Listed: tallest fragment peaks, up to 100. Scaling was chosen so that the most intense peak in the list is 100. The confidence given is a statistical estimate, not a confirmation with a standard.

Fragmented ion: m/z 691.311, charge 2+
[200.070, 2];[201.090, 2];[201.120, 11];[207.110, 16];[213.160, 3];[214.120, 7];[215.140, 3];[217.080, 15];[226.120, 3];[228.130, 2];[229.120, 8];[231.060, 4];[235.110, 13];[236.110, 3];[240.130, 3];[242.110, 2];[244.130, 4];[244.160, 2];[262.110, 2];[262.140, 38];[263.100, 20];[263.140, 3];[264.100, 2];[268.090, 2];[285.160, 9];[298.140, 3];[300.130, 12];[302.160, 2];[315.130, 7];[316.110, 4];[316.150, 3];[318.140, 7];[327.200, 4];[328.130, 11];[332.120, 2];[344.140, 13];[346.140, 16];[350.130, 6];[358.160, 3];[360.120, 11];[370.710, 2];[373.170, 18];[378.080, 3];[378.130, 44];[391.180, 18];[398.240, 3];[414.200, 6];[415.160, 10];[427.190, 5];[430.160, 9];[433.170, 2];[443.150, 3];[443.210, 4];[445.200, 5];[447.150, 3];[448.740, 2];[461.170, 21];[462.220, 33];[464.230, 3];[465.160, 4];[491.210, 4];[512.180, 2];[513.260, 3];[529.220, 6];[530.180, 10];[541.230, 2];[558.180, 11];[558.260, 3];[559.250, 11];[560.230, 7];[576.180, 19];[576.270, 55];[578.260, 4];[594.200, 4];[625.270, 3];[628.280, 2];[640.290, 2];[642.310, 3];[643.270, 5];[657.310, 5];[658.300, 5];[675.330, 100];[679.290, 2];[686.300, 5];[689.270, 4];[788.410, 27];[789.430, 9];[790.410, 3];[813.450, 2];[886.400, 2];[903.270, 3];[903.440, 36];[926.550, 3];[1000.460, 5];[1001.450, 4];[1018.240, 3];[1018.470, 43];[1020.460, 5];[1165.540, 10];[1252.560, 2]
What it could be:
1. ESFDDIVNAEDK	confident
Bonds covered: 10 of 11
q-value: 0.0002
Source protein: Protein disulfide-isomerase A3 (Pdia3, P11598)
Species: Rattus norvegicus
Observed mass: 1380.607 Da
Order not fixed by the main ion series: D11-K12
Matched peaks: y2 at 262.140 | y3 at 391.180 | y4 at 462.220 | y5 at 576.270 | y6 at 675.330 | y7 at 788.410 | y8 at 903.440 | y9 at 1018.470 | y10 at 1165.540 | y11 at 1252.560 | b2 at 217.080 | b5 at 594.200 | y2-H2O at 244.130 | y3-H2O at 373.170 | y4-NH3 at 445.200 | y5-H2O at 558.260 | y6-H2O at 657.310 | y6-NH3 at 658.300 | y8-NH3 at 886.400 | y9-H2O at 1000.460 | y9-NH3 at 1001.450 | b3-H2O at 346.140 | b4-H2O at 461.170 | b6-H2O at 689.270 | int IV at 213.160 | int VN at 214.120 | int DI at 229.120 | int DD at 231.060 | int FD at 263.100 | int NAE at 315.130 | int IVN at 327.200 | int FDD at 378.130 | int IVNA at 398.240 | int VNAE at 414.200 | int DDIV at 443.210 | int SFDD at 465.160 | int FDDI at 491.210

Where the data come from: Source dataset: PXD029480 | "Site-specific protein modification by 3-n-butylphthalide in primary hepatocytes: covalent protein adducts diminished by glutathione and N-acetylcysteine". The biological source of the sample is Rattus norvegicus. Digest: trypsin. The instrument in this experiment was Q Exactive HF-X.